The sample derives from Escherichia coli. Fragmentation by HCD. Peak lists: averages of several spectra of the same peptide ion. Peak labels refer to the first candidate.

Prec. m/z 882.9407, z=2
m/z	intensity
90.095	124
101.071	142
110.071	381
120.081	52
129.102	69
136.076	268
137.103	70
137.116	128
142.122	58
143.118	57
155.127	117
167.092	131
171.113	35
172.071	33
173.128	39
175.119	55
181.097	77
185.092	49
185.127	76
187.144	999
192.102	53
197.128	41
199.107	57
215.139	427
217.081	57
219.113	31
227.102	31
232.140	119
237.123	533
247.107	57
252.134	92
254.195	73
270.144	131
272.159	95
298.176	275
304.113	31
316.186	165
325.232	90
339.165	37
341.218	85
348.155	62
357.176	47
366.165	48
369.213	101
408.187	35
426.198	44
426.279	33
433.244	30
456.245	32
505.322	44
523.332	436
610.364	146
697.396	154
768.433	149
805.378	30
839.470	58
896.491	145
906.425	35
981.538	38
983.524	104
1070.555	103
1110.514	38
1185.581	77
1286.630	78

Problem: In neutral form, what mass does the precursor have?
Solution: Neutral mass = 2 × (m/z − 1.00728) = 1763.867 Da.

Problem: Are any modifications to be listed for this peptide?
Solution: Yep: a heavy SILAC label on K18.

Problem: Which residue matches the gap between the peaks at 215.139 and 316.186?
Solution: Measured gap 101.047 versus residue mass 101.048: a match to threonine (T).

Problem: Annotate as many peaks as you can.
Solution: 155.127: y1 +K[Label:13C(6)15N(2)], 254.195: y2 +V, 325.232: y3 +A, 426.279: y4 +T, 523.332: y5 +P, 610.364: y6 +S, 697.396: y7 +S, 768.433: y8 +A, 839.470: y9 +A, 896.491: y10 +G, 983.524: y11 +S, 1070.555: y12 +S, 1185.581: y13 +D, 1286.630: y14 +T, 215.139: b2 +TI, 316.186: b3 +T, 137.116: y1-H2O, 505.322: y5-H2O, 197.128: b2-H2O, 298.176: b3-H2O, 187.144: a2, 143.118: internal AV-CO, 171.113: internal AV, 181.097: internal PT-H2O, 185.092: internal SP, 199.107: internal PT, 217.081: internal TD, 252.134: internal PTA-H2O, 270.144: internal PTA, 272.159: internal TAV, 304.113: internal TDS, 348.155: internal TYT-H2O, 357.176: internal SPTA, 366.165: internal TYT, 369.213: internal PTAV, 136.076: immonium Y

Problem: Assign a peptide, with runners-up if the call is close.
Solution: TITYTDSSGAASSPTAVK[Label:13C(6)15N(2)], confident

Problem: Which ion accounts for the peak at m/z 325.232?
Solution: That peak, m/z 325.232, is y3: the last 3 residues (AVK), charge 1+.